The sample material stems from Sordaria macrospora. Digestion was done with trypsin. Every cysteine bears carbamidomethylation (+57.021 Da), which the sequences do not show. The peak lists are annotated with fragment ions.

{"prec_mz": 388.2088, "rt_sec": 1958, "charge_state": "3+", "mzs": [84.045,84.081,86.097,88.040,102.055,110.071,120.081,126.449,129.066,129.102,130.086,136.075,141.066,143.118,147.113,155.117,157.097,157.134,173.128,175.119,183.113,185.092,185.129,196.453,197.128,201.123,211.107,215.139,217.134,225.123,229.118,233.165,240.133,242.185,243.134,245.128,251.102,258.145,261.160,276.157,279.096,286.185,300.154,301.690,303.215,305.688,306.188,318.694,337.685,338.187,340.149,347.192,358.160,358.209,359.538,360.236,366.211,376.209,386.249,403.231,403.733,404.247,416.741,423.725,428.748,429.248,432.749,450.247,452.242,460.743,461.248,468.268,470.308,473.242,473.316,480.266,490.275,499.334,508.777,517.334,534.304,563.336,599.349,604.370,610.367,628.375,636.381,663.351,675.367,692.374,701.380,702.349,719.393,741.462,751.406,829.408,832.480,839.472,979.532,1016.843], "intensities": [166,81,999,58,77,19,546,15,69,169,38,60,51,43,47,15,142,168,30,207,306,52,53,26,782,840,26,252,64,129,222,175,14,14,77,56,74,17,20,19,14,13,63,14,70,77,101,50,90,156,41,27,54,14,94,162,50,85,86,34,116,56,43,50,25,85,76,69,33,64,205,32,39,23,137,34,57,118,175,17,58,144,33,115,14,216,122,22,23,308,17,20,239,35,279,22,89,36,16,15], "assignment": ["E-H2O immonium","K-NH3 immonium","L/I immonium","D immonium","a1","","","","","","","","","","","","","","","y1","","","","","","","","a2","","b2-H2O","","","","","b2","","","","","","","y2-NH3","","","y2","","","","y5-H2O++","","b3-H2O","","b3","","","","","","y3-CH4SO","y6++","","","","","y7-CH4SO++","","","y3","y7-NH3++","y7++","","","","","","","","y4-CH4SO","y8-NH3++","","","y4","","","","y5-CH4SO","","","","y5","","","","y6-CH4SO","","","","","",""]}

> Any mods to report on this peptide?
Yes, record oxidation on M7.

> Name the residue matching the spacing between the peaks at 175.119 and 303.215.
With a residue mass of 128.095, lysine (K) matches the gap of 128.096.

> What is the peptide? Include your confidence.
ELDIELM[Oxidation]KR (confidence 0.99)
Likely interfering peptide: SPFLDSLKEK (3+), giving y1 at 147.113; b2 at 185.092; y2 at 276.157; y3 at 404.247; y4 at 517.334; y6 at 719.393; y7 at 832.480